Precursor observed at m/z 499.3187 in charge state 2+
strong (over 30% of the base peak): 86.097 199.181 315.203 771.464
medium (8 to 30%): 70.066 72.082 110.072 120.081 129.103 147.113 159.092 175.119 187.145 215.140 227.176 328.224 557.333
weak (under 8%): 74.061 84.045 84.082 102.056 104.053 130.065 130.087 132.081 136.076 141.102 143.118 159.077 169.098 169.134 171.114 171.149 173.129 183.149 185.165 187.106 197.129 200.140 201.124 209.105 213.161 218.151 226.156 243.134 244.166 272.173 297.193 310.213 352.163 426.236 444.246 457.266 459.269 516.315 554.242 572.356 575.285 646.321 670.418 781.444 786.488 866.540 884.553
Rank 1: IITLLEPAK [0.99]
Monoisotopic mass: 996.6219 Da | Precursor error: +0.9 ppm | Matched intensity: 74% | Cleavages seen: 8 of 8 | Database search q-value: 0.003 | Organism: Sordaria macrospora | Order taken from the database: none
Annotated peaks: Imm-L/I 86.097, a2 199.181, y3 315.203, y7 771.464, b2 227.176, y1 147.113, y1-H2O 129.103, internal IT 215.140, Imm-P 70.066, internal IT-CO 187.145, y5 557.333, b3 328.224, y4-H2O 426.236, Imm-K-NH3 84.082, y6 670.418, y4 444.246, b3-H2O 310.213, y1-NH3 130.087, y8 884.553, y2 218.151, internal LE 243.134, internal PA 169.098, y3-H2O 297.193, Imm-E-H2O 84.045, y2-NH3 201.124, Imm-E 102.056, y2-H2O 200.140, Imm-T 74.061, y8-H2O 866.540, internal IT-H2O 197.129, internal TLLE 457.266, internal PA-CO 141.102

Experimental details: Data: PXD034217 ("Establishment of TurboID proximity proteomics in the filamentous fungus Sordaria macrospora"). Source species: Sordaria macrospora. Proteins were cut into peptides with trypsin. Data acquired on Q Exactive HF. Multiply charged fragments may be listed at their singly charged m/z, since the data were charge-deconvoluted.